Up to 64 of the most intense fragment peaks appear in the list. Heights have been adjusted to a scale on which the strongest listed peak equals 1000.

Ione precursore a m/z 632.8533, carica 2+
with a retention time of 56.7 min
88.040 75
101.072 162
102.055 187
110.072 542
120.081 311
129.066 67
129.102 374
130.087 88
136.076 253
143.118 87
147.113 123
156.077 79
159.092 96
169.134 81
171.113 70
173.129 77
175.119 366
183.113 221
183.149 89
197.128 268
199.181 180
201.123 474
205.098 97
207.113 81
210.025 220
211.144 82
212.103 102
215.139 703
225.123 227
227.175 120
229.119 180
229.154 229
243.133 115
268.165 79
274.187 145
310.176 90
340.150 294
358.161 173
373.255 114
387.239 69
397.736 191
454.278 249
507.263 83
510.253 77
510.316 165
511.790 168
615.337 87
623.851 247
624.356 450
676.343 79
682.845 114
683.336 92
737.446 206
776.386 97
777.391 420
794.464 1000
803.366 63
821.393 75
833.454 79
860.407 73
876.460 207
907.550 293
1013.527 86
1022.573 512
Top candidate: ELDLGLNHVVR - 99%
Elemental formula: C55H93N17O17; Share of listed intensity explained: 58%; Cleavages seen: 9 of 10; Observed mass: 1263.692 Da; Order not fixed by the main ion series: E1-L2
Fragment annotation: 794.464 y7, 215.139 a2, 110.072 immonium H, 1022.573 y9, 201.123 internal LD-CO, 624.356 y5, 175.119 y1, 340.150 b3-H2O, 907.550 y8, 454.278 y8^2, 623.851 precursor-H2O^2, 225.123 b2-H2O, 737.446 y6, 397.736 y7^2, 102.055 a1, 229.119 internal LD, 358.161 b3, 511.790 y9^2, 510.316 y4, 274.187 y2, 243.133 b2, 373.255 y3, 143.118 internal LG-CO, 510.253 b5-H2O, 88.040 immonium D, 171.113 internal LG

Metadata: The sample is from Homo sapiens. Sample conditions: material: lung tissue; clinical group: lung adenocarcinoma tumor; method: nanoLC-MS/MS, Q Exactive Plus, data-dependent, label-free. The technique used to fragment the peptides was HCD.